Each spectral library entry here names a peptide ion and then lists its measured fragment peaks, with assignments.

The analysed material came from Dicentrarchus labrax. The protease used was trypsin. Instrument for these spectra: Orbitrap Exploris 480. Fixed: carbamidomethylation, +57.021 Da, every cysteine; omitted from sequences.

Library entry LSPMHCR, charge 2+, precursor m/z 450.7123
120.081	22	?
125.107	3	?
128.107	7	?
129.102	22	?
130.086	7	?
133.043	4	immonium C(cam)
136.075	15	?
141.102	5	?
143.118	6	?
147.114	8	?
153.102	11	?
155.118	6	?
157.097	3	internal-SP-CO
158.093	8	y1-NH3
169.097	4	?
169.134	2	?
173.128	28	a2
173.147	2	?
175.119	34	y1
181.097	3	?
183.112	3	b2-H2O
185.092	4	internal-SP
187.144	4	?
197.128	3	?
200.139	6	?
201.103	15	internal-PM-CO
201.126	11	b2
215.140	4	?
226.118	2	?
229.100	6	internal-PM
236.608	13	?
243.171	4	?
251.151	4	?
276.135	2	?
280.167	2	b3-H2O
302.128	9	y4^2
305.159	10	?
307.121	5	?
335.148	7	y2
342.148	2	?
350.655	100	y5^2
362.025	3	?
362.182	7	?
363.028	3	?
385.165	3	y6-H2O^2
394.169	25	y6^2
394.225	2	?
399.163	8	?
416.196	3	?
432.236	5	?
433.220	14	?
472.208	46	y3
592.333	2	?
603.248	35	y4
613.230	3	?
627.851	2	?
656.373	3	?
657.377	4	?
658.372	2	?
683.282	4	?
700.301	61	y5
787.333	11	y6
797.316	4	?
898.852	2	?
Estimated probability: 99%

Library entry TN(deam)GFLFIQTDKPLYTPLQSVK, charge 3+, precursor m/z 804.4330
120.081	100	immonium F
129.066	27	?
129.102	69	y1-H2O
133.043	42	?
136.076	44	immonium Y
147.113	23	y1
175.119	17	?
183.149	16	?
201.123	13	?
217.081	17	b2
217.134	18	?
226.118	15	?
232.112	14	?
233.165	23	?
242.150	12	?
244.093	18	?
261.159	21	?
274.101	16	b3
307.143	31	?
320.124	17	internal-N(deam)GF
333.212	14	y3
339.202	13	internal-PLQ
375.163	20	?
393.177	28	a4
403.160	19	b4-H2O
421.170	13	b4
460.728	17	?
467.174	44	?
496.244	23	?
506.263	13	?
516.244	19	b5-H2O
531.766	14	?
629.285	22	?
630.234	59	?
649.329	33	?
671.409	45	y6
743.316	37	?
748.402	31	?
772.458	21	y7
788.344	12	?
800.933	16	y14-NH3^2
809.451	21	y14^2
863.425	25	?
865.987	28	y15^2
890.393	42	?
912.421	42	?
920.449	35	?
935.519	24	y8
939.522	46	y16^2
961.426	33	?
963.457	13	?
991.485	40	?
996.062	27	y17^2
996.577	26	?
1062.524	45	?
1090.464	44	?
1092.486	12	?
1098.609	39	?
1131.540	26	?
1145.655	77	y10
1155.611	13	y20^2
1189.532	18	?
1190.555	15	?
1222.553	24	?
Estimated probability: 98%

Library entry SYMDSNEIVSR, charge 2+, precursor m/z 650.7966
120.081	7	?
129.102	16	?
130.086	5	?
133.043	12	?
136.076	55	immonium Y
147.113	10	?
149.045	7	?
167.056	4	?
175.119	12	y1
178.053	11	?
200.139	4	?
203.067	6	internal-DS
221.084	9	?
223.108	100	a2
225.043	6	?
239.095	8	?
244.131	3	?
247.074	4	internal-MD
247.110	8	?
251.103	31	b2
262.151	15	y2
285.008	4	?
299.062	5	?
300.673	4	?
310.174	4	?
341.018	10	?
348.120	5	?
355.070	17	?
359.029	33	?
361.218	8	y3
395.845	5	?
418.994	3	?
429.088	13	?
469.225	15	?
474.301	8	y4
483.221	13	?
550.755	9	?
564.753	11	?
581.229	7	?
581.723	7	?
590.236	11	?
593.264	46	?
599.238	14	?
603.350	5	y5
628.801	31	?
634.287	6	?
642.798	45	?
685.342	6	?
699.344	15	?
717.392	7	y6
733.849	21	?
742.852	7	?
743.355	9	?
771.352	6	?
772.374	3	?
804.423	24	y7
828.383	7	?
881.901	7	?
902.423	4	y8-NH3
916.407	4	?
919.448	41	y8
965.434	10	?
1033.471	4	y9-NH3
1050.489	45	y9
Estimated probability: 99%